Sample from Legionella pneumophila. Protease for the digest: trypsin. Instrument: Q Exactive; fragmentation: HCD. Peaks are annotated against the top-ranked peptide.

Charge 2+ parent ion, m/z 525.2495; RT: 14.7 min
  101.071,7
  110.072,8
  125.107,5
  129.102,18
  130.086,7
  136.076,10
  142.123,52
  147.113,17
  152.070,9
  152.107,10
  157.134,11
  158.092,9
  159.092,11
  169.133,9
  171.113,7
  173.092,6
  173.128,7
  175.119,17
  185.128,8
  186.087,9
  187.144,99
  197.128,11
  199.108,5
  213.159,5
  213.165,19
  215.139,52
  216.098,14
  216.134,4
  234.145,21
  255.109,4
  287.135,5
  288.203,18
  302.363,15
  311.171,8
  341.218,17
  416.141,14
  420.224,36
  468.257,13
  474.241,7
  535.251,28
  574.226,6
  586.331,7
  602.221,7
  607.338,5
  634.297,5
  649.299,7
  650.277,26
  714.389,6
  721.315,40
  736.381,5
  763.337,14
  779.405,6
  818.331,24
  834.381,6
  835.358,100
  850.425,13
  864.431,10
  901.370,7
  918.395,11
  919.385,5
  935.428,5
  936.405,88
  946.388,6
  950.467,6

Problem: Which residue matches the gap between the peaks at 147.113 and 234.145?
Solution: It works out to 87.032, which fits serine (S) (residue mass 87.032).

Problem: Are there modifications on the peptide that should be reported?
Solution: No, there is none to report.

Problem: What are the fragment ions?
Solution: 147.11 [y1], 234.15 [y2], 420.22 [y3], 535.25 [y4], 650.28 [y5], 721.32 [y6], 835.36 [y7], 936.41 [y8], 215.14 [b2], 129.10 [y1-H2O], 130.09 [y1-NH3], 216.13 [y2-H2O], 818.33 [y7-NH3], 918.40 [y8-H2O], 919.39 [y8-NH3], 197.13 [b2-H2O], 311.17 [b3-H2O], 187.14 [a2], 158.09 [NA-CO internal], 186.09 [NA internal], 216.10 [TN internal], 287.14 [TNA internal], 416.14 [NADD internal], 159.09 [Imm-W]

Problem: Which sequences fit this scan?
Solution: ITNADDWSK
Estimated confidence: confident
Close rivals: none found

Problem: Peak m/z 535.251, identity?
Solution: m/z 535.251 is assigned as y4, that is, the last 4 residues (DWSK), charge 1+.

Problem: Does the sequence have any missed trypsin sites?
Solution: None.

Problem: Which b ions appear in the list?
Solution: b2.